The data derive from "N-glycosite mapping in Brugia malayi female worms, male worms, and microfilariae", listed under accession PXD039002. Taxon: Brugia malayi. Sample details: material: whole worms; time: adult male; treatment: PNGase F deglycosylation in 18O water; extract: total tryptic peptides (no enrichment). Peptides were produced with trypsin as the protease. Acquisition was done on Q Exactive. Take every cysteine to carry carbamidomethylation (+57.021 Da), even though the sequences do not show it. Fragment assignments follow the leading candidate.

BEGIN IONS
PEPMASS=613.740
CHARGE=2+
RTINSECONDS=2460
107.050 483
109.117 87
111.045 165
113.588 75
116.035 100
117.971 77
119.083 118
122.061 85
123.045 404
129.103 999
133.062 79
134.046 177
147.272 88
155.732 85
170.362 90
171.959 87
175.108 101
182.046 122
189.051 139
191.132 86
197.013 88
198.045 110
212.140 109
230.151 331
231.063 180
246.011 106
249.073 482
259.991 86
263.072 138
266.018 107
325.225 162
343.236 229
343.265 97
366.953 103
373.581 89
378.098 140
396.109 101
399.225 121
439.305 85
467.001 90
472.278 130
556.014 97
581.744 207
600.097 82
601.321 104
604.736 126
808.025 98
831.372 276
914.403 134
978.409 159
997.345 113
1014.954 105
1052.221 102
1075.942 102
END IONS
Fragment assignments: 134.046: y1 | 249.073: y2 | 396.109: y3 | 997.345: y8 | 230.151: b2 | 343.236: b3 | 472.278: b4 | 601.321: b5 | 831.372: b7 | 978.409: b8 | 116.035: y1-H2O | 231.063: y2-H2O | 378.098: y3-H2O | 212.140: b2-H2O | 325.225: b3-H2O | 581.744: parent-CH4SO++ | 604.736: parent-H2O++
Interpretation: TKLEEDDM[Oxidation]DD
Chance of being right: 0.99
Molecular formula: C47H75N11O25S
Calculated monoisotopic mass: 1225.4656 Da
Explained intensity: 37%
Backbone bonds with an ion: 7 of 9
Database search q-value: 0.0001
Taxon: Brugia malayi
Neutral mass: 1225.465 Da
Order taken from the database: T1-K2